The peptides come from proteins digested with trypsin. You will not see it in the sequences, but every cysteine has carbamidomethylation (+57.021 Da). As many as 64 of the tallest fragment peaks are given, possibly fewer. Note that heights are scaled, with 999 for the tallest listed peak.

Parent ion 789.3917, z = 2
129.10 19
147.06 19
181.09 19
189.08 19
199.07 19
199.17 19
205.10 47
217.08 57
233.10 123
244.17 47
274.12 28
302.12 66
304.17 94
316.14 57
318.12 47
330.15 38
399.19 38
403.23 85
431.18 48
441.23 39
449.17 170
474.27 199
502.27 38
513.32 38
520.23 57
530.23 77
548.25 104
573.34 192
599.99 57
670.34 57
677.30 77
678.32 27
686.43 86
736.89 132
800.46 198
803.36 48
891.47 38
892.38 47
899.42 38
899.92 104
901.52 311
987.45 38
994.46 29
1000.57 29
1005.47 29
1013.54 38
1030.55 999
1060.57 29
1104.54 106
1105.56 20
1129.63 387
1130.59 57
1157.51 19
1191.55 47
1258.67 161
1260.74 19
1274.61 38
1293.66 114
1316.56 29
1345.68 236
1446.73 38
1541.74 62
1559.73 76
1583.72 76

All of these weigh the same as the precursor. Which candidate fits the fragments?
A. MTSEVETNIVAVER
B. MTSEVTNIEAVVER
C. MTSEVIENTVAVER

MTSEVETNIVAVER, candidate A. Matching the b and y ions to the spectrum gives 19 for A, 13 for B and 15 for C.

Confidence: high
Assignments: a2+ at 205.10, internal SE at 217.08, b2+ at 233.10, b3-H2O+ at 302.12, y2+ at 304.17, y3+ at 403.23, b4+ at 449.17, y4+ at 474.27, b5-H2O+ at 530.23, b5+ at 548.25, y5+ at 573.34, y6+ at 686.43, y7+ at 800.46, b8+ at 892.38, y8+ at 901.52, b9-H2O+ at 987.45, b9+ at 1005.47, y9-NH3+ at 1013.54, y9+ at 1030.55, b10+ at 1104.54, y10+ at 1129.63, y11+ at 1258.67, b12+ at 1274.61, y12+ at 1345.68, y13+ at 1446.73